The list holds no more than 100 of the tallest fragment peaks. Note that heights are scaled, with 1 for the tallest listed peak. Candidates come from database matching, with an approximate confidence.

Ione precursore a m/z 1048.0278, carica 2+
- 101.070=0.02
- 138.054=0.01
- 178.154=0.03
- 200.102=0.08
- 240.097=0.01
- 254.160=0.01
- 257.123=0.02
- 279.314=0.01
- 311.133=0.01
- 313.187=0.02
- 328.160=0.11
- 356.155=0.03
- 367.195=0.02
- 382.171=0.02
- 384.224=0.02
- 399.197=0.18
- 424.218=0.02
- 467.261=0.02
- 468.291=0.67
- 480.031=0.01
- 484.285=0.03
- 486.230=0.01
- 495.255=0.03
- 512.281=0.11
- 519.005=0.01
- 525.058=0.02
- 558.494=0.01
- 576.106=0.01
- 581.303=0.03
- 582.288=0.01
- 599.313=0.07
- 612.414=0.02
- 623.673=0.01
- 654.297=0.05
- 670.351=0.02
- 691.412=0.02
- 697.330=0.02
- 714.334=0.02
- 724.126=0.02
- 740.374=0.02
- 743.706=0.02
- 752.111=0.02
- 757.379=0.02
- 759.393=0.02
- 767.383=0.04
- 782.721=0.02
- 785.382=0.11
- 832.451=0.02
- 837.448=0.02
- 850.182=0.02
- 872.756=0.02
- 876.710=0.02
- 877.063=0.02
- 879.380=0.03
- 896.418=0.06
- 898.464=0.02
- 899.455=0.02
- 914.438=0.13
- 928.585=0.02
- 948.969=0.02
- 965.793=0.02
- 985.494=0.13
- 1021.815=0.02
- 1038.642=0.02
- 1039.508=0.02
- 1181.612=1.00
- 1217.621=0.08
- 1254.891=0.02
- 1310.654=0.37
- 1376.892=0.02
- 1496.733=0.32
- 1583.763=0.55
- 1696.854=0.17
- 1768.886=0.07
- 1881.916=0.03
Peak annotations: 468.291 [y4], 670.351 [y6 +SD], 898.464 [y8 +LD], 985.494 [y9 +S], 1181.612 [y11 +PV], 1496.733 [y13 +WE], 1583.763 [y14 +S], 1696.854 [y15 +L], 200.102 [b2 +AQ], 328.160 [b3 +Q], 399.197 [b4 +A], 512.281 [b5 +L], 599.313 [b6 +S], 914.438 [b8 +WE], 311.133 [b3-NH3], 382.171 [b4-NH3], 495.255 [b5-NH3], 581.303 [b6-H2O], 582.288 [b6-NH3], 767.383 [b7-H2O], 896.418 [b8-H2O], 484.285 [a5], 1039.508 [p-NH3++], 254.160 [int. PR], 257.123 [int. QQ], 313.187 [int. QAL], 101.070 [imm Q]
Potential peptides:
1) AQQALSWEPVSLDSDPRPV | high
Mods: none | Calculated monoisotopic mass: 2094.0382 Da | Precursor error: +1.4 ppm | Intensity explained: 73% | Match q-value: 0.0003 | From protein: Interferon gamma receptor 2 (IFNGR2, A0A3Q1MMH6) | Observed mass: 2094.041 Da | Order not fixed by the main ion series: A1-Q2, W7-E8, P9-V10, L12-D13, S14-D15, P16-V19

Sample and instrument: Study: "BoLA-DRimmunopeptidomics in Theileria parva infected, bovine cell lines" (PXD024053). The biological source of the sample is Bos taurus. No protease was added before measurement.